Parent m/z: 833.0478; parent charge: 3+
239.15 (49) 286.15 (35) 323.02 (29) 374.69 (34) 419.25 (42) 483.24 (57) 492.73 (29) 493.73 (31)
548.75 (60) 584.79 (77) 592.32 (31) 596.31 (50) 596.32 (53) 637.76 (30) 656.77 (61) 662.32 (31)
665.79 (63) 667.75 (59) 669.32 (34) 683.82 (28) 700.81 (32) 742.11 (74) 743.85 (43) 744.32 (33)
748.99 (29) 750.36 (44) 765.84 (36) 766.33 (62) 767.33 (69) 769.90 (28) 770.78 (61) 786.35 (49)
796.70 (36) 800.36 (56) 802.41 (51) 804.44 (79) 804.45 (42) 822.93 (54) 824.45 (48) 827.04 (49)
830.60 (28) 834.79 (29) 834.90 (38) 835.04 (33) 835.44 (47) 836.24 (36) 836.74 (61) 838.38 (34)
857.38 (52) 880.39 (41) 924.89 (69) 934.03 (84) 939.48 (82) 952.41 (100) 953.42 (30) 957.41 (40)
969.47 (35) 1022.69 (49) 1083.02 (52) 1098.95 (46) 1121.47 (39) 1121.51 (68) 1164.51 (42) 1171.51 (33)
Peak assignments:
y5	592.32
y9(2+)	492.73
y13(2+)	700.81
y21(2+)	1121.47
b5	596.31
b11(2+)	584.79
b18(2+)	953.42
y6-NH3	662.32
y7-H2O(2+)	374.69
y12-NH3(2+)	656.77
b2-NH3	239.15
b8-H2O	835.44
b13-H2O(2+)	683.82
b16-H2O(2+)	857.38
precursor-H2O(3+)	827.04
Top candidate: VRPQDSIGDEASEEMSSSSSSRR
Posterior probability: 0.90
PTMs: none
Chemical formula: C96H161N33O43S
Monoisotopic mass: 2496.1147 Da
Share of listed intensity explained: 21%
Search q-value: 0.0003
Organism: Mus musculus
Precursor neutral mass: 2496.122 Da
Order taken from the database: V1-R2, P3-D5, S6-E10, S12-E14, M15-S18, S19-R23

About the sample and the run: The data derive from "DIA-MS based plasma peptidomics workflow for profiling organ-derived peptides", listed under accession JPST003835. The sample was prepared from Mus musculus. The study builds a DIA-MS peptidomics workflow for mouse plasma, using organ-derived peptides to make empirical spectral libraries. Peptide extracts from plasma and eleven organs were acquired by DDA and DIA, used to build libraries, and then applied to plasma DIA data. Sample conditions: material: muscle; extract: endogenous peptide extract. Measurement was carried out with no protease digestion. Instrument used: timsTOF HT.